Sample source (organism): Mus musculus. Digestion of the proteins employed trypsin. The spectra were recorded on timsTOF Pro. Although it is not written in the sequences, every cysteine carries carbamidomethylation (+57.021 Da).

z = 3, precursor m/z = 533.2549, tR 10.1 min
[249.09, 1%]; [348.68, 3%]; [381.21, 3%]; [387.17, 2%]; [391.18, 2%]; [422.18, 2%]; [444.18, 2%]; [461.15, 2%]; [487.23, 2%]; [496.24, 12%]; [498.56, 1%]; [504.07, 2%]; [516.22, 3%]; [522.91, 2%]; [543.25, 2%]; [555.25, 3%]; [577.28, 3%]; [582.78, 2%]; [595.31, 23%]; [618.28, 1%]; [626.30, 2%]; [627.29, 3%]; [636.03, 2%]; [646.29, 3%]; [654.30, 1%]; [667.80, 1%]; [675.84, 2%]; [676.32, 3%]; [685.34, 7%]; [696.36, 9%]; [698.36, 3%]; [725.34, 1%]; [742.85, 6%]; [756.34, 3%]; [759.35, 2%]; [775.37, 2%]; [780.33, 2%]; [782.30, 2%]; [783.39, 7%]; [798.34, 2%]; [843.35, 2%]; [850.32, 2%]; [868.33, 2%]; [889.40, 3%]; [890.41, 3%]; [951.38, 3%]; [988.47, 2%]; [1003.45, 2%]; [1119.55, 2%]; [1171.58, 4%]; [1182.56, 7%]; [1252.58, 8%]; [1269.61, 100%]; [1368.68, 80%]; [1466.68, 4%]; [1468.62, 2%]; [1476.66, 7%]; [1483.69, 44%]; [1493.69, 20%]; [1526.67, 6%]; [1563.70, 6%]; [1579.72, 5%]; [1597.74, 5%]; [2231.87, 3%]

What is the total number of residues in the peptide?
The peptide is 14 residues long.

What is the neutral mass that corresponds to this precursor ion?
First m/z − 1.00728, then × 3: 1596.743 Da.

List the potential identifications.
NDVSRENSTVDFSK (99%)

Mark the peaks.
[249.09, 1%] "unassigned"; [348.68, 3%] "y(6)^2"; [381.21, 3%] "y(3)"; [387.17, 2%] "unassigned"; [391.18, 2%] "unassigned"; [422.18, 2%] "unassigned"; [444.18, 2%] "unassigned"; [461.15, 2%] "unassigned"; [487.23, 2%] "internal SREN"; [496.24, 12%] "y(4)"; [498.56, 1%] "unassigned"; [504.07, 2%] "unassigned"; [516.22, 3%] "unassigned"; [522.91, 2%] "unassigned"; [543.25, 2%] "b(10)-NH3^2"; [555.25, 3%] "b(5)-NH3"; [577.28, 3%] "unassigned"; [582.78, 2%] "y(10)-H2O^2"; [595.31, 23%] "y(5)"; [618.28, 1%] "unassigned"; [626.30, 2%] "y(11)-H2O^2"; [627.29, 3%] "unassigned"; [636.03, 2%] "unassigned"; [646.29, 3%] "unassigned"; [654.30, 1%] "unassigned"; [667.80, 1%] "unassigned"; [675.84, 2%] "y(12)-H2O^2"; [676.32, 3%] "y(12)-NH3^2"; [685.34, 7%] "unassigned"; [696.36, 9%] "y(6)"; [698.36, 3%] "unassigned"; [725.34, 1%] "unassigned"; [742.85, 6%] "unassigned"; [756.34, 3%] "unassigned"; [759.35, 2%] "unassigned"; [775.37, 2%] "unassigned"; [780.33, 2%] "unassigned"; [782.30, 2%] "unassigned"; [783.39, 7%] "y(7)"; [798.34, 2%] "b(7)-NH3"; [843.35, 2%] "unassigned"; [850.32, 2%] "unassigned"; [868.33, 2%] "unassigned"; [889.40, 3%] "unassigned"; [890.41, 3%] "unassigned"; [951.38, 3%] "unassigned"; [988.47, 2%] "unassigned"; [1003.45, 2%] "b(9)"; [1119.55, 2%] "unassigned"; [1171.58, 4%] "unassigned"; [1182.56, 7%] "y(10)"; [1252.58, 8%] "y(11)-NH3"; [1269.61, 100%] "y(11)"; [1368.68, 80%] "y(12)"; [1466.68, 4%] "y(13)-NH3"; [1468.62, 2%] "unassigned"; [1476.66, 7%] "unassigned"; [1483.69, 44%] "y(13)"; [1493.69, 20%] "unassigned"; [1526.67, 6%] "unassigned"; [1563.70, 6%] "unassigned"; [1579.72, 5%] "unassigned"; [1597.74, 5%] "p"; [2231.87, 3%] "unassigned"

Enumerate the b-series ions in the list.
b9.

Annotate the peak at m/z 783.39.
Assignment for m/z 783.39: y(7), i.e. the last 7 residues (STVDFSK), charge 1+.